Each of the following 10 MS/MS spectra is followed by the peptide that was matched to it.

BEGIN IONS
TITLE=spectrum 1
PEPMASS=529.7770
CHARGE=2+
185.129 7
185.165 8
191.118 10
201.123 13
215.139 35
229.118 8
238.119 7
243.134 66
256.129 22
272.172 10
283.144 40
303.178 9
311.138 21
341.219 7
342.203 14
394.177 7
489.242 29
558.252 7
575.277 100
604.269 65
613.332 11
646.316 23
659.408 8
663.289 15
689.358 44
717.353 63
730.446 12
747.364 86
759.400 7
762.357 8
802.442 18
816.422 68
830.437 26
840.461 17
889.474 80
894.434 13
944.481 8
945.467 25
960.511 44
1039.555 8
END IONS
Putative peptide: EVVDIEAQR (probable, 90%)
Chemical formula: C44H75N13O17 | Precursor mass error: -0.9 ppm | Intensity explained: 5% | Protein's organism: Saccharomyces cerevisiae
Peak assignments: 201.123 a_2, 229.118 b_2, 303.178 y_2, 830.437 y_7

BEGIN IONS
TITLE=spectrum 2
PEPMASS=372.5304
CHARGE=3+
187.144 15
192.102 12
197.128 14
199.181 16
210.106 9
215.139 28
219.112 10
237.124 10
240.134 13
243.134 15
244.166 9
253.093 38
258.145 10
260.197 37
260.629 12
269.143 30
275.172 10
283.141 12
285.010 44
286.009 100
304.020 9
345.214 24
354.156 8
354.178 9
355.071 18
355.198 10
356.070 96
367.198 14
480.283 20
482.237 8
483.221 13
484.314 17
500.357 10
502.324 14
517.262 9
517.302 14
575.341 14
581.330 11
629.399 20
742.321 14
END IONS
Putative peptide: [Gln->pyro-Glu]-QKNEMEILK (probable, 90%)
Chemical formula: C48H82N12O16S | Precursor mass error: +0.1 ppm | Intensity explained: 15% | Protein's organism: Saccharomyces cerevisiae
Peak assignments: 187.144 y_3(2+), 240.134 b_2, 260.197 y_2, 354.178 b_3, 483.221 b_4, 484.314 y_4-H2O, 502.324 y_4

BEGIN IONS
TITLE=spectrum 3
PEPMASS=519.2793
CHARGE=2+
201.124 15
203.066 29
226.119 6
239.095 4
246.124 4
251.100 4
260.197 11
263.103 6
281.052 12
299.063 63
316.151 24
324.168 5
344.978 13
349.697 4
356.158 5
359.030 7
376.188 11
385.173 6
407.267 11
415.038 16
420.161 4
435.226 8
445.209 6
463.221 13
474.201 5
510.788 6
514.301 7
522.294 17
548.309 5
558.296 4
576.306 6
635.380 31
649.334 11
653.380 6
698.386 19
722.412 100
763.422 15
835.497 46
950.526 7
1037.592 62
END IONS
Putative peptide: SDLSIDFIK (secure, 99%)
Chemical formula: C47H76N10O16 | Precursor mass error: -0.0 ppm | Intensity explained: 52% | Protein's organism: Saccharomyces cerevisiae
Peak assignments: 201.124 int(LS), 203.066 b_2, 260.197 y_2, 263.103 int(DF), 316.151 b_3, 376.188 int(IDF), 385.173 b_4-H2O, 407.267 y_3, 463.221 int(SIDF), 522.294 y_4, 635.380 y_5, 722.412 y_6, 835.497 y_7, 950.526 y_8

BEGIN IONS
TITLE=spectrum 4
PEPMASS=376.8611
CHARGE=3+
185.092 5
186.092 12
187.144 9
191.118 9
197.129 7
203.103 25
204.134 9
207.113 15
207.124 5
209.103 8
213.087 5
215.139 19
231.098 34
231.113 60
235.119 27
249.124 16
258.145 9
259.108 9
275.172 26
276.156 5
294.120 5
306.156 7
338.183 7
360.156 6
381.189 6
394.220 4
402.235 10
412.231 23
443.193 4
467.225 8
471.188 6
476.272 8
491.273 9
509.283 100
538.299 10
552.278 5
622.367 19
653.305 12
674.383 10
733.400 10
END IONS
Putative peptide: EFTEIPHAGK (secure, 99%)
Chemical formula: C51H77N13O16 | Precursor mass error: +0.3 ppm | Intensity explained: 41% | Protein's organism: Saccharomyces cerevisiae
Peak assignments: 204.134 y_2, 249.124 a_2, 258.145 y_3-NH3, 259.108 b_2-H2O, 275.172 y_3, 306.156 int(PHA), 360.156 b_3-H2O, 394.220 y_4-H2O, 412.231 y_4, 509.283 y_5, 622.367 y_6, 733.400 y_7-H2O

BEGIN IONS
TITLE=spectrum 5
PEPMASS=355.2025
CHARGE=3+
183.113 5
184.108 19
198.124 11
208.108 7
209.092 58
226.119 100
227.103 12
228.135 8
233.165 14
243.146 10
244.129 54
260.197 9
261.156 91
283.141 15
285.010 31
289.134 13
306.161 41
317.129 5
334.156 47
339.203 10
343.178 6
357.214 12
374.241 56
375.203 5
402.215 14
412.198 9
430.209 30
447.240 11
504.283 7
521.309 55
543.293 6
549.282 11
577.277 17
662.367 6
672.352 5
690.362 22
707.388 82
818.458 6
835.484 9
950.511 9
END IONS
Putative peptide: IDKWFLNK (secure, 99%)
Chemical formula: C52H78N12O12 | Precursor mass error: -0.5 ppm | Intensity explained: 64% | Protein's organism: Saccharomyces cerevisiae
Peak assignments: 228.135 int(LN), 243.146 y_2-H2O, 244.129 y_2-NH3, 261.156 y_2, 306.161 int(WF-CO), 334.156 int(WF), 339.203 b_3-H2O, 357.214 b_3, 374.241 y_3, 375.203 int(FLN), 430.209 int(DKW), 447.240 int(WFL), 504.283 y_4-NH3, 521.309 y_4, 543.293 b_4, 577.277 int(DKWF), 662.367 a_5, 672.352 b_5-H2O, 690.362 b_5, 707.388 y_5, 818.458 y_6-NH3, 835.484 y_6, 950.511 y_7

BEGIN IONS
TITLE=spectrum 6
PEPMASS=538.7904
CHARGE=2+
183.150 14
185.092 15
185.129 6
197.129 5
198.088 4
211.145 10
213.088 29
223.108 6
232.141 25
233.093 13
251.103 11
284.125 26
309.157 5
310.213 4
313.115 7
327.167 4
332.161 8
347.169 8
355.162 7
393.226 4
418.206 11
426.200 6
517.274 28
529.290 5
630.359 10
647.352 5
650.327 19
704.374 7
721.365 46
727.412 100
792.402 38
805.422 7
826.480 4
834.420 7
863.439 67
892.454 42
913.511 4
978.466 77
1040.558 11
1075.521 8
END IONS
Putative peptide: AISTGNWSLK (probable, 90%)
Chemical formula: C48H77N13O15 | Precursor mass error: +0.0 ppm | Intensity explained: 9% | Protein's organism: Saccharomyces cerevisiae
Peak assignments: 185.129 b_2, 647.352 y_5, 704.374 y_6, 805.422 y_7, 892.454 y_8

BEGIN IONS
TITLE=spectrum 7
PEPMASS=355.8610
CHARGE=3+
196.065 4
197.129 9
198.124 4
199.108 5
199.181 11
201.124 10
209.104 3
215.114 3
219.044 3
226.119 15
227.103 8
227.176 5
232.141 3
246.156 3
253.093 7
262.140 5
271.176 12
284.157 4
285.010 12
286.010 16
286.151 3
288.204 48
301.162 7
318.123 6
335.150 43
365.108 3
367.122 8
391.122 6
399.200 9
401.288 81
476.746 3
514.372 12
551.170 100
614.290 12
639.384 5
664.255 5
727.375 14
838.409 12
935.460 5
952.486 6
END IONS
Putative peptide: LPQLSQHDK (probable, 90%)
Chemical formula: C46H76N14O15 | Precursor mass error: -0.3 ppm | Intensity explained: 13% | Protein's organism: Saccharomyces cerevisiae
Peak assignments: 262.140 y_2, 399.200 y_3, 476.746 y_8(2+), 614.290 y_5, 727.375 y_6, 838.409 y_7-NH3, 935.460 y_8-NH3, 952.486 y_8

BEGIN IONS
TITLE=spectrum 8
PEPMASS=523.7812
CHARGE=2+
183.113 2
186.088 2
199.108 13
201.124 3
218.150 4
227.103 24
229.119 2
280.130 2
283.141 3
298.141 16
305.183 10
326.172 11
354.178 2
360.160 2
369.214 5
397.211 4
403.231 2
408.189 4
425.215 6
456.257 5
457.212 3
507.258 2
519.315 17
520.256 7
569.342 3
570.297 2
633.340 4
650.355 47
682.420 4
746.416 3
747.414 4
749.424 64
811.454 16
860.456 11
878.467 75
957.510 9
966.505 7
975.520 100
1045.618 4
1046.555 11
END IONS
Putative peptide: APEVMLTSAK (secure, 99%)
Chemical formula: C45H79N11O15S | Precursor mass error: +0.1 ppm | Intensity explained: 84% | Protein's organism: Saccharomyces cerevisiae
Peak assignments: 199.108 int(PE-CO), 201.124 y_2-NH3, 218.150 y_2, 227.103 int(PE), 229.119 int(EV), 280.130 b_3-H2O, 298.141 b_3, 305.183 y_3, 326.172 int(PEV), 360.160 int(EVM), 369.214 a_4, 397.211 b_4, 457.212 int(PEVM), 519.315 y_5, 570.297 int(PEVML), 650.355 y_6, 749.424 y_7, 860.456 y_8-H2O, 878.467 y_8, 957.510 y_9-H2O, 975.520 y_9, 1046.555 prec

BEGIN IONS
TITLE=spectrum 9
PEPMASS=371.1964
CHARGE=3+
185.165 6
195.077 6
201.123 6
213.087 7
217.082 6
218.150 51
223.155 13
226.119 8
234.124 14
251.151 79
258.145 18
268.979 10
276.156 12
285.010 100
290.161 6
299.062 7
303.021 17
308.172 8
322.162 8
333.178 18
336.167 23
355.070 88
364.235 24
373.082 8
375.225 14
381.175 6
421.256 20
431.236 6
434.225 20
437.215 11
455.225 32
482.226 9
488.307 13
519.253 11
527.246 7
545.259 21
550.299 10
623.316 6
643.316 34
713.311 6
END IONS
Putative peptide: IHLGEQTDAK (secure, 99%)
Chemical formula: C47H78N14O17 | Precursor mass error: +0.4 ppm | Intensity explained: 37% | Protein's organism: Saccharomyces cerevisiae
Peak assignments: 201.123 y_2-NH3, 218.150 y_2, 223.155 a_2, 251.151 b_2, 308.172 int(HLG), 333.178 y_3, 364.235 b_3, 421.256 b_4, 434.225 y_4, 437.215 int(HLGE), 545.259 y_5-NH3, 550.299 b_5

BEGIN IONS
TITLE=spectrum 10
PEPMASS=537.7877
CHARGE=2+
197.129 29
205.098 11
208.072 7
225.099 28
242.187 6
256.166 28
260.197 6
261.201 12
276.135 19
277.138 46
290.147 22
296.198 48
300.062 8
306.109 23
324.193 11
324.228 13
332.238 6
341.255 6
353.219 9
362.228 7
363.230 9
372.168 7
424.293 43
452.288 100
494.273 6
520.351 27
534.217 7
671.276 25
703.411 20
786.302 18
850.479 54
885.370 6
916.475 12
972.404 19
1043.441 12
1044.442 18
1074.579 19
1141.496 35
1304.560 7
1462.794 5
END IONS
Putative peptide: SHFTNIISR (probable, 90%)
Chemical formula: C47H75N15O14 | Precursor mass error: -0.9 ppm | Intensity explained: 15% | Protein's organism: Saccharomyces cerevisiae
Peak assignments: 225.099 b_2, 372.168 b_3, 494.273 y_8(2+), 703.411 y_6, 850.479 y_7

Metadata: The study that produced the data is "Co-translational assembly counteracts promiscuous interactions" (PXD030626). The sample is from Saccharomyces cerevisiae. The sample: material: affinity pull-down eluate. Digestion protease: trypsin. The mass spectrometer used for acquisition was Orbitrap Fusion Lumos. The software merged each recognised isotope cluster into one peak at charge 1.